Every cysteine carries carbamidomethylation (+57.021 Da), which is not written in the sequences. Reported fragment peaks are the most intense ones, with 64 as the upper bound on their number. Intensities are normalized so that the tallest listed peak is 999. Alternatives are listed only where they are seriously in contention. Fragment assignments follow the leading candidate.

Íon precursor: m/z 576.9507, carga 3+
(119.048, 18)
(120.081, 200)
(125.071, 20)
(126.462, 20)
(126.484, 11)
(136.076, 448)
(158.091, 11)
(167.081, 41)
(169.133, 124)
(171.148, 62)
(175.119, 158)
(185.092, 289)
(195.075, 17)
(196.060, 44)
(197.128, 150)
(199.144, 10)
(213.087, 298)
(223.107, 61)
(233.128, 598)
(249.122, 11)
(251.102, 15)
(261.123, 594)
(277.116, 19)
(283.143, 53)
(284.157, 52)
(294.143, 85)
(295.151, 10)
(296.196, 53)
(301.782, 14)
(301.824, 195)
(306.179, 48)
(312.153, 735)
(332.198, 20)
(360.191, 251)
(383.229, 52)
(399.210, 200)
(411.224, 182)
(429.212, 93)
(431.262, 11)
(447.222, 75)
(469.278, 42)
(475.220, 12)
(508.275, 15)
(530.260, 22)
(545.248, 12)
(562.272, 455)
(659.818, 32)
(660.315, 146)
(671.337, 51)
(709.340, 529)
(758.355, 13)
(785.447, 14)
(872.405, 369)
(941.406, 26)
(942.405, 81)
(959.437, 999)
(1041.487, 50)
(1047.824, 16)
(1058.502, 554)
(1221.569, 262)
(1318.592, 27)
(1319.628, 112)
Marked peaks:
y(1) +R: 175.12
y(3) +SH: 399.21
y(4) +Y: 562.27
y(5) +F: 709.34
y(6) +Y: 872.41
y(7) +S: 959.44
y(8) +V: 1058.50
y(9) +Y: 1221.57
y(10)++ +P: 659.82
b(2) +DP: 213.09
b(3) +V: 312.15
b(4) +V: 411.22
b(5) +P: 508.28
b(6) +Y: 671.34
y(1)-NH3: 158.09
y(2)-NH3: 295.15
y(4)-NH3: 545.25
y(7)-NH3: 942.41
b(2)-H2O: 195.08
b(3)-H2O: 294.14
a(2): 185.09
a(3): 284.16
a(4): 383.23
PV-CO internal: 169.13
VV-CO internal: 171.15
PV internal: 197.13
VV internal: 199.14
SY-CO internal: 223.11
PY-CO internal: 233.13
SY internal: 251.10
PY internal: 261.12
PVV internal: 296.20
VPY internal: 360.19
PYVS internal: 447.22
immonium F: 120.08
immonium Y: 136.08
Putative IDs:
1. DPVVPYVSYFYSHR (0.99)
Mods: none
Elemental formula: C83H113N19O22
Bonds covered: 11 of 13
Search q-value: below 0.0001
Protein match: Carnitine O-acetyltransferase, mitochondrial (SMACR_01845, A0A8S9A5W8)
Protein positions: 144-157
Residues the ladder does not order: D1-P2, S12-H13

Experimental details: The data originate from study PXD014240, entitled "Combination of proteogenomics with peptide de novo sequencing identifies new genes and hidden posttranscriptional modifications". The specimen is from Sordaria macrospora. Sample details: strain: R19027 (wild type); genotype: wild type; genome: PRJNA391581; material: mycelium; time: 7 days; medium: BMM liquid medium; method: trypsin digestion, pH 8. Digested with trypsin.